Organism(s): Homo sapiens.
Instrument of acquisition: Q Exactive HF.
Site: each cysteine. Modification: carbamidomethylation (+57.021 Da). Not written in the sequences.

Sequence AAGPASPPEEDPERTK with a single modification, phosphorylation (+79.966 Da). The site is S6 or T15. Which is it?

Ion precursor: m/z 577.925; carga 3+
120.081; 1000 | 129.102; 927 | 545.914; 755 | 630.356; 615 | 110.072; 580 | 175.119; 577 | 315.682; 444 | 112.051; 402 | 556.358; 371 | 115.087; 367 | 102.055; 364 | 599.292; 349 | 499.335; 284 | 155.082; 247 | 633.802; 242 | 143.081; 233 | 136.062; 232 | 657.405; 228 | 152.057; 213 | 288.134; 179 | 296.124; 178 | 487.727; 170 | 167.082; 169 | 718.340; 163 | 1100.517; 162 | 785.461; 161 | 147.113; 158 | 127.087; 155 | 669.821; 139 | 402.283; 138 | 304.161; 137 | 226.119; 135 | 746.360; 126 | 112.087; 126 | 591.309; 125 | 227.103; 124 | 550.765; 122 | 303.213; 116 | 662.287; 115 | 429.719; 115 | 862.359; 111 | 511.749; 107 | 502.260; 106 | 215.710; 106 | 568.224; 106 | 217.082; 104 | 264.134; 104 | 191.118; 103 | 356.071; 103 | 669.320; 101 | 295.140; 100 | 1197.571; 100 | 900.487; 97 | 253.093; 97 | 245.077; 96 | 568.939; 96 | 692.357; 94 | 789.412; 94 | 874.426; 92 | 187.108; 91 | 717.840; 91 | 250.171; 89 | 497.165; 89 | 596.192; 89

The modified residue is S6: AAGPAS(+79.97)PPEEDPERTK. Checked against y5(2+) at 315.682, y10(2+) at 599.292 and y5 at 630.356: S6 fits, no fit for T15.

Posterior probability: 99%
Fragment matches:
| m/z | ion |
|---|---|
| 102.055 | immonium E |
| 112.087 | immonium R-NH3 |
| 115.087 | a2 |
| 129.102 | y1-H2O |
| 143.081 | b2 |
| 147.113 | y1 |
| 226.119 | int AGP |
| 315.682 | y5(2+) |
| 550.765 | y9(2+) |
| 568.224 | int PPEED |
| 599.292 | y10(2+) |
| 630.356 | y5 |
| 633.802 | y11-H3PO4(2+) |
| 669.320 | y12-H3PO4(2+) |
| 669.821 | y12-H3PO4(2+) M+1 |
| 717.840 | y13-H3PO4(2+) |
| 746.360 | y14-H3PO4(2+) |
| 874.426 | y7 |
| 1100.517 | y9 |
| 1197.571 | y10 |